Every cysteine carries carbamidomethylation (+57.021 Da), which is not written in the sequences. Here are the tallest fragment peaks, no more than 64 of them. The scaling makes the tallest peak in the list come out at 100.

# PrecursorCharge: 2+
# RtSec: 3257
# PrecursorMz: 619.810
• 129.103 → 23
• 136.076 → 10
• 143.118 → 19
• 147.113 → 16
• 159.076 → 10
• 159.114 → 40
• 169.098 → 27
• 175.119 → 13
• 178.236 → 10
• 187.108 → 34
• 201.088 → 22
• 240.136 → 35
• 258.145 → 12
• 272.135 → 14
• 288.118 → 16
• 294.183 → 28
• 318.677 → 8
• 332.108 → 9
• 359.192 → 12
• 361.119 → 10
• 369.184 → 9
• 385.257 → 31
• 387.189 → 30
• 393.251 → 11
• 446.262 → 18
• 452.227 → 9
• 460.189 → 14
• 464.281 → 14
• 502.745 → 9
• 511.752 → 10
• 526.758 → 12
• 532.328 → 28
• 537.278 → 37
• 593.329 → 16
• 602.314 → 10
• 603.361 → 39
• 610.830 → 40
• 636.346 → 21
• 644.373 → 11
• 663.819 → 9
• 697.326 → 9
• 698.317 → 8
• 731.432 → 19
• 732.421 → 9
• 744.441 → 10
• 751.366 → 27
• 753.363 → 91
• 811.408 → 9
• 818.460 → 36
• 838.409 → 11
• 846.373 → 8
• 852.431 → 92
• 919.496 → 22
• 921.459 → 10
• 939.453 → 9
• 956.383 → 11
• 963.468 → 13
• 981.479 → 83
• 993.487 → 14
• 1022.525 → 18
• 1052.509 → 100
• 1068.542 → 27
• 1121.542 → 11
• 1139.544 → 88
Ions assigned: 147.113 = y1 | 294.183 = y2 | 393.251 = y3 | 464.281 = y4 | 593.329 = y5 | 753.363 = y6 | 852.431 = y7 | 981.479 = y8 | 1052.509 = y9 | 526.758 = y9 2+ | 1139.544 = y10 | 187.108 = b2 | 258.145 = b3 | 387.189 = b4 | 846.373 = b8 | 129.103 = y1-H2O | 963.468 = y8-H2O | 1121.542 = y10-H2O | 169.098 = b2-H2O | 240.136 = b3-H2O | 369.184 = b4-H2O | 159.114 = a2 | 359.192 = a4 | 159.076 = internal-SA | 201.088 = internal-AE | 288.118 = internal-SAE | 361.119 = internal-CEA | 460.189 = internal-AEVC
Proposed sequence: VSAEVCEAVFK
Confidence: 0.99
Calculated monoisotopic mass: 1237.6013 Da; Share of listed intensity explained: 59%; Bonds covered: 10 of 10; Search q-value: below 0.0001; Measured neutral mass: 1237.605 Da; Residues whose order the peaks leave open: none

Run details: The digestion used trypsin. How were the spectra acquired? On Orbitrap Fusion Lumos, using HCD.